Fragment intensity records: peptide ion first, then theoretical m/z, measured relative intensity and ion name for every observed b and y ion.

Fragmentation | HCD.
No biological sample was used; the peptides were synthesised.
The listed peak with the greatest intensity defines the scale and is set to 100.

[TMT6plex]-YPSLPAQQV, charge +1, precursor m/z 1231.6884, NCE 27
374.203	2	y3
393.234	31	b1
490.286	3	b2
542.293	42	y5
577.318	15	b3
655.377	7	y6
690.402	100	b4
787.455	2	b5
839.462	59	y8
858.492	12	b6
986.551	19	b7
1114.609	17	b8

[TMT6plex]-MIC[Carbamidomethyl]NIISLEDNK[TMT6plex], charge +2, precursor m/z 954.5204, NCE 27
361.211	35	b1
376.276	16	y1
474.295	33	b2
490.319	100	y2
605.346	23	y3
634.325	12	b3
734.388	18	y4
748.368	18	b4
847.472	11	y5
861.452	39	b5
934.504	51	y6
974.536	43	b6
1047.588	29	y7
1061.568	10	b7
1160.672	5	y8
1174.653	7	b8
1274.715	7	y9
1303.695	8	b9
1418.722	32	b10
1434.746	14	y10
1532.765	3	b11
1547.830	8	y11

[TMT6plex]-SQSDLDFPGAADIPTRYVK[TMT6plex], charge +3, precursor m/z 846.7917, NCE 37
317.202	25	b1
376.276	43	y1
397.758	2	y4^2
445.261	16	b2
448.282	1	y5^2
475.344	15	y2
496.808	12	y6^2
532.293	10	b3
553.350	58	y7^2
638.407	21	y3
647.320	68	b4
710.411	2	y11^2
758.938	10	y12^2
760.404	12	b5
832.472	9	y13^2
875.431	100	b6
895.556	2	y5
946.528	2	y15^2
992.609	14	y6
1022.499	21	b7
1047.557	1	y17^2
1105.693	19	y7
1176.573	3	b9
1220.720	3	y8
1247.611	2	b10
1291.757	3	y9
1419.816	4	y11
1433.675	5	b12
1516.869	14	y12
1663.937	2	y13

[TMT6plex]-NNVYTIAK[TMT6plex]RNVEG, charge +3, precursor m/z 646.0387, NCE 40
344.213	50	b1
458.256	100	b2
557.324	92	b3
574.294	12	y5
608.864	19	y9^2
681.911	19	b8^2
690.396	31	y10^2
720.388	42	b4
739.930	12	y11^2
796.952	15	y12^2
821.435	38	b5
1002.589	19	y7
1005.557	12	b7
1115.673	12	y8
1216.721	23	y9
1379.784	15	y10

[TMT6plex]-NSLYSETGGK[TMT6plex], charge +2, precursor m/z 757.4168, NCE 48
344.213	75	b1
376.276	21	y1
431.245	100	b2
433.297	12	y2
490.319	18	y3
544.329	37	b3
591.366	14	y4
707.393	14	b4
720.409	3	y5
794.425	6	b5
807.441	5	y6
923.467	3	b6
970.504	3	y7

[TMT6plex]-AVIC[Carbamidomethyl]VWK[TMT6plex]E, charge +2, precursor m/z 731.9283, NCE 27
301.207	67	b1
400.276	75	b2
505.318	30	y2
513.360	57	b3
658.402	100	b7^2
673.390	26	b4
691.398	46	y3
772.459	38	b5
790.466	22	y4
950.497	40	y5
958.538	19	b6
1063.581	45	y6
1162.649	32	y7

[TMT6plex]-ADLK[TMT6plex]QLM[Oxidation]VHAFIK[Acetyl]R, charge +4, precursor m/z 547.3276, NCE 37
175.119	18	y1
301.207	4	b1
345.224	6	y2
407.240	34	y6^2
416.234	23	b2
443.792	40	b4^2
458.309	21	y3
504.299	9	b9^3
507.821	66	b5^2
527.978	4	b10^3
529.318	6	b3
564.363	58	b6^2
605.377	62	y4
629.368	3	y13^3
637.881	42	b7^2
676.414	100	y5
687.415	23	b8^2
813.473	31	y6
912.541	7	y7

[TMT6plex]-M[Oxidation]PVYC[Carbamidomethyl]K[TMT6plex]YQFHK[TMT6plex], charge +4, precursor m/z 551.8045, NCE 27
257.171	76	y2^2
330.705	33	y3^2
376.276	81	y1
377.206	25	b1
394.734	4	y4^2
476.266	9	y5^2
490.276	5	y7^3
513.335	100	y2
544.630	11	y8^3
573.327	23	b3
610.004	37	y10^3
627.343	82	b6^2
654.895	8	y6^2
660.403	58	y3
708.875	37	b7^2
734.910	17	y7^2
736.390	10	b4
772.904	53	b8^2
788.462	9	y4
816.442	19	y8^2
846.438	39	b9^2
914.503	7	y10^2

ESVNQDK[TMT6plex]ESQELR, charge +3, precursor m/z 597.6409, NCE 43
175.119	93	y1
217.082	24	b2
288.203	100	y2
417.246	16	y3
545.304	20	y4
559.822	74	y7^2
617.335	51	y8^2
632.336	59	y5
681.365	28	y9^2
738.386	41	y10^2
761.379	28	y6
787.920	9	y11^2
831.436	5	y12^2